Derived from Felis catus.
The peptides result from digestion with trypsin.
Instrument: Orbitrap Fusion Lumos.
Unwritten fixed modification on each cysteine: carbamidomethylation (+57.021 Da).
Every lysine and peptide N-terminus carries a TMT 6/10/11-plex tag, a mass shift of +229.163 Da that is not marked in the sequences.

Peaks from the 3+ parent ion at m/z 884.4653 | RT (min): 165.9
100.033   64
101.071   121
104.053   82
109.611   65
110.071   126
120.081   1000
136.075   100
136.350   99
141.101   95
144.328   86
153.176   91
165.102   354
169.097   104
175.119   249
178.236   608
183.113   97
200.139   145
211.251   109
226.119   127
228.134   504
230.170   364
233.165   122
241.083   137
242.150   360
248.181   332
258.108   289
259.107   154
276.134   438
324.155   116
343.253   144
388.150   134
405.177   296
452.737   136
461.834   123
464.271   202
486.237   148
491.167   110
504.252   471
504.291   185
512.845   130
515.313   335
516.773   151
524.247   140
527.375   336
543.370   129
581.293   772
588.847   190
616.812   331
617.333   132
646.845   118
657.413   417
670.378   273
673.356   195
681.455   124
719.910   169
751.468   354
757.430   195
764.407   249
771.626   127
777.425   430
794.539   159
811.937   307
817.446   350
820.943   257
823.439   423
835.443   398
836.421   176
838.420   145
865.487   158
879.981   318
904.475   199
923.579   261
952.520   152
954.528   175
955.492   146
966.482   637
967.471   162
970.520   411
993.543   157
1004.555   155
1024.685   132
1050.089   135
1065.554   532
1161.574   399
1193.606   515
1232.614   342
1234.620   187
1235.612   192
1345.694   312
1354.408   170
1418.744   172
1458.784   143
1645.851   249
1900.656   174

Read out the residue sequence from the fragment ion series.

The uncharged mass of the precursor at m/z 884.4653 (3+) is 2650.374 Da.

Here is the y series, read from the C-terminus and starting from water plus a proton (19.018):
y1 175.119: +156.101 = R
y? 504.252: +329.133 = residues left unassigned
y? 617.333: +113.081 = L/I
y? 764.407: +147.074 = F
y? 835.443: +71.036 = A
y? 966.482: +131.039 = M
y? 1065.554: +99.072 = V
y? 1193.606: +128.052 = Q
Delta (MH+ - last y): 1457.78 = residues left unassigned

From the N-terminus, the b series, with one proton (1.007) as its origin:
b1 343.253: +342.246 = L/I with the terminal +229.16
b3 543.370: +200.117 = a gap that could be L/I + S, or T + V
b4 657.413: +114.043 = N
b5 817.446: +160.033 = C(+57.02)
b6 904.475: +87.029 = S
b8 1161.574: +257.099 = a gap that could be A + W, or C(+57.02) + P, or E + Q
b9 1232.614: +71.040 = A
b10 1345.694: +113.080 = L/I
b11 1458.784: +113.090 = L/I

So far the sequence reads L[200.117 Da]NCS[257.099 Da]ALLQVMAFL[329.133 Da]R, with masses in place of the unread parts. Read L as L or I.

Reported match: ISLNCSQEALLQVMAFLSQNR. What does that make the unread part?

200.117: SL, 200.116 by calculation
257.099: QE, 257.101 by calculation
329.133: SQN, 329.134 by calculation
Total: 2650.377 Da calculated, 2650.374 Da from the precursor.

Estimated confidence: confident
What each peak is: 120.081: Imm-F, 966.482: y8, 1065.554: y9, 1193.606: y10, 504.252: y4, 657.413: b4, 1161.574: b8, 835.443: y7, 230.170: intact tag, 817.446: b5, 1232.614: b9, 1345.694: b10, 175.119: y1, 764.407: y6, 904.475: b6, 486.237: y4-H2O, 343.253: b1, 1458.784: b11, 617.333: y5, 543.370: b3, 101.071: Imm-Q, 104.053: Imm-M